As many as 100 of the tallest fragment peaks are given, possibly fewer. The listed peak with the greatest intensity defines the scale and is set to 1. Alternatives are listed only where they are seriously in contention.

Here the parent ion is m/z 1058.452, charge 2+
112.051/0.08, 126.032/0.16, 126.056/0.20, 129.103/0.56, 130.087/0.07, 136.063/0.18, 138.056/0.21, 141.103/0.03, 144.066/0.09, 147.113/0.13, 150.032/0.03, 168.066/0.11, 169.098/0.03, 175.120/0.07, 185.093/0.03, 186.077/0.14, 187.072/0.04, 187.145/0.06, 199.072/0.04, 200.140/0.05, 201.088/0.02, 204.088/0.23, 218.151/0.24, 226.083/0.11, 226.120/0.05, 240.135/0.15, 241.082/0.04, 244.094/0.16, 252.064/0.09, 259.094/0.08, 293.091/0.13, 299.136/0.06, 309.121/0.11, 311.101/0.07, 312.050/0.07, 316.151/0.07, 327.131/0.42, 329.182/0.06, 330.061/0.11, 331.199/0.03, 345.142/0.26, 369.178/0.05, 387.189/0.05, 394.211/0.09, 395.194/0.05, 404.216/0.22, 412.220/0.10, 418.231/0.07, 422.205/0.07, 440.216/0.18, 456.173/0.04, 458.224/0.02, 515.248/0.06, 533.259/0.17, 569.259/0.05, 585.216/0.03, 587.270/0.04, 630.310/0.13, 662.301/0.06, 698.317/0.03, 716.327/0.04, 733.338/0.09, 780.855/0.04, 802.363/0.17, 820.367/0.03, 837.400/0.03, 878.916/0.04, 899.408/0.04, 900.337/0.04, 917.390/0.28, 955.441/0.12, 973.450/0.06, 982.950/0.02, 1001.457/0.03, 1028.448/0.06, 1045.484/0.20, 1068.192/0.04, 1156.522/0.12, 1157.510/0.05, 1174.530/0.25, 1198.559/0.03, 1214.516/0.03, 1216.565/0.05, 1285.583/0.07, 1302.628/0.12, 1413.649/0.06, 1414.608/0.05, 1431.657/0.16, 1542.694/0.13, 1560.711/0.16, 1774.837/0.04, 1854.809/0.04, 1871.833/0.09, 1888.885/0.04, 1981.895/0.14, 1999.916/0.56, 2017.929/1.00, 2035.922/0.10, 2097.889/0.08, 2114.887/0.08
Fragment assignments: 129.103: y1-H2O, 130.087: y1-NH3, 147.113: y1, 200.140: y2-H2O, 218.151: y2, 226.083: b2-H2O, 244.094: b2, 327.131: b3-H2O, 329.182: y3-H2O, 345.142: b3, 387.189: y4-NH3, 404.216: y4, 440.216: b4-H2O, 458.224: b4, 515.248: y5-H2O, 533.259: y5, 569.259: b5-H2O, 587.270: b5, 662.301: y6, 733.338: y7, 780.855: y14-H3PO4 2+, 802.363: y8-H3PO4, 837.400: y15-H3PO4 2+, 900.337: y8, 917.390: y9-H3PO4, 955.441: b8-H2O, 973.450: b8, 1045.484: y10-H3PO4, 1174.530: y11-H3PO4, 1198.559: b10-H2O, 1216.565: b10, 1302.628: y12-H3PO4, 1431.657: y13-H3PO4, 1560.711: y14-H3PO4, 1774.837: y16-H3PO4, 1854.809: y16-H2O, 1871.833: b17-H3PO4, 1888.885: y17-H3PO4
Call: ENTIEEKEKDS(+79.97)AEEGEAK (confident)
Mods: phosphorylation on S11
Calculated monoisotopic mass: 2114.8893 Da
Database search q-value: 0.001
Measured neutral mass: 2114.889 Da
Order not fixed by the main ion series: E1-N2, E6-E8, K9-D10, G15-E16

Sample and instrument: Organism: Exaiptasia diaphana. Sample details: material: whole anemones; extract: TiO2 phosphopeptide enrichment after high pH fractionation. Digestion enzyme: trypsin. Multiply charged fragments may be listed at their singly charged m/z, since the data were charge-deconvoluted.